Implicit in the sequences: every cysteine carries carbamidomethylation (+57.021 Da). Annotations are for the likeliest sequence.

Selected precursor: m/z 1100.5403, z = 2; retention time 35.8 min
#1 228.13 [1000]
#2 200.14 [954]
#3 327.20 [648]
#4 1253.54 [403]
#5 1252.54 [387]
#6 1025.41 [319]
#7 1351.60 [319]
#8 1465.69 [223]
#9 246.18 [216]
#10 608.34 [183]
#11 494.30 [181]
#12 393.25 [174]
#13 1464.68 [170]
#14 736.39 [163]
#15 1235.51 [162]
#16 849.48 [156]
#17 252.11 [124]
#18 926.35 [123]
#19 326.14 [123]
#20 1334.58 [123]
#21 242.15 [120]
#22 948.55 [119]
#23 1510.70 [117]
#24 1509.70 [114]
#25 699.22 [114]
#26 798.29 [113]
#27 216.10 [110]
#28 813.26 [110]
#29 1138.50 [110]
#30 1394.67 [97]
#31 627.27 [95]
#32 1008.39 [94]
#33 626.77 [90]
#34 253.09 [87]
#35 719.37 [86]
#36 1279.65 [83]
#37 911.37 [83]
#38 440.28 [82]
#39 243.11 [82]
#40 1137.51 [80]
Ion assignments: 246.18 y2 +VK, 393.25 y3 +F, 494.30 y4 +T, 608.34 y5 +N, 736.39 y6 +Q, 849.48 y7 +L, 948.55 y8 +V, 1279.65 y11 +TDD, 1394.67 y12 +D, 1509.70 y13 +D, 228.13 b2 +NI, 327.20 b3 +V, 440.28 b4 +L, 1137.51 b10, 1252.54 b11 +D, 626.77 b11^2+, 1351.60 b12 +V, 1464.68 b13 +L, 719.37 y6-NH3, 1235.51 b11-NH3, 1334.58 b12-NH3, 200.14 a2, 216.10 NT internal, 242.15 LQ internal, 243.11 QN internal, 252.11 NH internal, 253.09 HD internal, 627.27 b11^2+ M+1, 1138.50 b10 M+1, 1253.54 b11 M+1, 1465.69 b13 M+1, 1510.70 y13 M+1
Leading candidate: NIVLNHDDTDDVLQNTFVK
Chance of being right: 99%
Modifications: none
Monoisotopic mass: 2199.0808 Da
Matched intensity: 87%
Cleavages seen: 14 of 18
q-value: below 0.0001
Species: Flavobacterium johnsoniae

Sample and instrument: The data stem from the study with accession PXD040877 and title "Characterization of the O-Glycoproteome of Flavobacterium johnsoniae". The biological source of the sample is Flavobacterium johnsoniae UW101. Sample conditions: strain: UW101; material: soluble fraction; extract: SDS-PAGE gel bands, trypsin digest. Proteins were subjected to digestion with trypsin. Spectra were acquired on Orbitrap Fusion Lumos.